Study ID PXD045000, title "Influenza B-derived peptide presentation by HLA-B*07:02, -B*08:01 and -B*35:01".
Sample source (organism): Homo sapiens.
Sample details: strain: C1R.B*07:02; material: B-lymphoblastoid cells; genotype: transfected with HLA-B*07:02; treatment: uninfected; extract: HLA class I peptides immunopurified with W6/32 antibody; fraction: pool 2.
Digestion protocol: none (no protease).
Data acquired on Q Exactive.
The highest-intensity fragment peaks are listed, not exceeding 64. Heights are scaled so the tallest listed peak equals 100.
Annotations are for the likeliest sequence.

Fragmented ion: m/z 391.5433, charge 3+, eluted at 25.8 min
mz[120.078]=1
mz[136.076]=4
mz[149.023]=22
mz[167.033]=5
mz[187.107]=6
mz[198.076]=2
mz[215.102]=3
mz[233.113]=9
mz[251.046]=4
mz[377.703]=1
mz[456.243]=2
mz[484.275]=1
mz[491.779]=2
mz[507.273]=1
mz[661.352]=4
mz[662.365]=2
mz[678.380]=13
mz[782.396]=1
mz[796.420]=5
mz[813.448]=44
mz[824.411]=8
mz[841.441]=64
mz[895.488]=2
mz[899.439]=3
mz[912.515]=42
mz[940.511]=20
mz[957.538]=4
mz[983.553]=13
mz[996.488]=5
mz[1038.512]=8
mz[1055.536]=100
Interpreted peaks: Y immonium = 136.076; y2-H2O = 215.102; y2 = 233.113; b5-NH3 = 507.273; b7-NH3 = 661.352; b7 = 678.380; a8 = 813.448; b8-NH3 = 824.411; b8 = 841.441; a9 = 912.515; b9 = 940.511; b10-NH3 = 1038.512; b10 = 1055.536
Suggested sequence: RPRGGPGYVDV (confidence 90%)
Error: -1.5 ppm | Matched intensity: 80% | Protein match: Solute carrier family 12 member 9 (SLC12A9, Q9BXP2) | Residues: 733-743 | Organism: Homo sapiens | Order taken from the database: R1-G7